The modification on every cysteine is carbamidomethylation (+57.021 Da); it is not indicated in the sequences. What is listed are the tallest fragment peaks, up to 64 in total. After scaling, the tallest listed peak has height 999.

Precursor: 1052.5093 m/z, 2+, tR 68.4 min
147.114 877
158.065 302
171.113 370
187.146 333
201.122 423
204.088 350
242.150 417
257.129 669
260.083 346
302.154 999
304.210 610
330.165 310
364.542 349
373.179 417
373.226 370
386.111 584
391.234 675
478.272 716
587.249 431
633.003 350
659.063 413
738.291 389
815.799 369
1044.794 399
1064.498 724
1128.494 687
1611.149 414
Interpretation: GLMVYANQVASDM[+15.9949]MVSLMK, uncertain, 50%; else GLMVYANQVASDMM[+15.9949]VSLMK, uncertain, 40%
The peaks do not settle the modification site.
Protein: A-kinase anchor protein 4 (AKAP4, Q5JQC9)
Protein positions: 332-350
Neutral mass: 2103.004 Da
What each peak is, assuming the first: 147.114 is y1, 171.113 is b2, 302.154 is b3, 373.226 is y3-18, 391.234 is y3, 478.272 is y4, 1128.494 is y10

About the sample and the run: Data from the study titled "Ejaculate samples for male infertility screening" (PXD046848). The sample was prepared from Homo sapiens. Proteins were cut into peptides with trypsin. Acquisition instrument: Q Exactive HF.